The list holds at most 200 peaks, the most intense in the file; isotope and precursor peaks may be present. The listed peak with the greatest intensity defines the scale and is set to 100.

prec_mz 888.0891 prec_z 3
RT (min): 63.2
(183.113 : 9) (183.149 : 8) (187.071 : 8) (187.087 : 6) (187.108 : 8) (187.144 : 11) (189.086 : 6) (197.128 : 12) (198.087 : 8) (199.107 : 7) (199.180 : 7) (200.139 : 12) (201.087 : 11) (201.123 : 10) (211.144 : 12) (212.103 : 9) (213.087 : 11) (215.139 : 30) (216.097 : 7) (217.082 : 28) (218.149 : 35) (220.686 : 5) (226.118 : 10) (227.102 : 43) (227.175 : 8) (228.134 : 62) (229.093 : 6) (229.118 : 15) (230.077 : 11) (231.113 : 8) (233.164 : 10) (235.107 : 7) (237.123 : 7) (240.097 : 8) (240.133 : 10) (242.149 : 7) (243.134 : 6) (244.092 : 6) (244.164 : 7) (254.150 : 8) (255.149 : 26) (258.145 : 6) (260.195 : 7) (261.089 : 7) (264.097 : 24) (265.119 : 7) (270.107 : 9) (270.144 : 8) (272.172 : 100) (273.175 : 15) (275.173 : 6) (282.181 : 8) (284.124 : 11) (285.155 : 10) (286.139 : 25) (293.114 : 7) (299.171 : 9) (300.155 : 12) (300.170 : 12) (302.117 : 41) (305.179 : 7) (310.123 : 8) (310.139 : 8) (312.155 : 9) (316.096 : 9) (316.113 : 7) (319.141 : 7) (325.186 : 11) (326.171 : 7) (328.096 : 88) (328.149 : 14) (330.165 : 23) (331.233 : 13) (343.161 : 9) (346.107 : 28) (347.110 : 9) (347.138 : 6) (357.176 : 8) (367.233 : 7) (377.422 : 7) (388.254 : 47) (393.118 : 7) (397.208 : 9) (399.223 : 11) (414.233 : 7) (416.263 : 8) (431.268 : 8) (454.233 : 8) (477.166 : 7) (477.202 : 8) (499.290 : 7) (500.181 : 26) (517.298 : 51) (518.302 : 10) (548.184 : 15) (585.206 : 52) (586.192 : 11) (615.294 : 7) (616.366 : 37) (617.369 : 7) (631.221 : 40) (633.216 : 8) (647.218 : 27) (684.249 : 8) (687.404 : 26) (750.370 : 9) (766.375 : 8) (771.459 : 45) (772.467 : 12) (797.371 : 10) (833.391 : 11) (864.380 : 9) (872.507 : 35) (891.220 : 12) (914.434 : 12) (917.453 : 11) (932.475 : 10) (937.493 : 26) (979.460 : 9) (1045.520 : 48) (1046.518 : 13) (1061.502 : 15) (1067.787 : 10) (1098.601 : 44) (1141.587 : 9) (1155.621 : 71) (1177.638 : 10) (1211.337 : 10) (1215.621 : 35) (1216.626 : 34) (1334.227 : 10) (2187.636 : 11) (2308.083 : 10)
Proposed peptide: [-17.0265]-QSM[+15.9949]PGMM[+15.9949]DTILNLGLNDEAVEGLAK (confidence 45%); or [-17.0265]-QSM[+15.9949]PGM[+15.9949]MDTILNLGLNDEAVEGLAK (confidence 40%)
Neutral mass: 2661.245 Da
Explained peaks for the first candidate:
218.15,y2
331.23,y3
388.25,y4
517.30,y5
616.37,y6
687.40,y7
1045.52,y10
1215.62,y12
346.11,b3
500.18,b5
631.22,b6
200.14,y2-H2O
201.12,y2-NH3
499.29,y5-H2O
300.17,y6-NH3²⁺
328.10,b3-H2O
242.15,internal-GLA
285.16,internal-NLG
286.14,internal-VEG
300.16,internal-EAV
302.12,internal-M[+15.9949]PG
312.16,internal-DTI-H2O
316.11,internal-DEA
330.17,internal-DTI
343.16,internal-LND
357.18,internal-AVEG
399.22,internal-VEGL
477.20,internal-M[+15.9949]DTI
548.18,internal-PGMM[+15.9949]D
347.11,b3 13C
518.30,y5 13C
617.37,y6 13C
1046.52,y10 13C
1216.63,y12 13C

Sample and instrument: Proteins were subjected to digestion with trypsin. These are HCD spectra acquired on Q Exactive.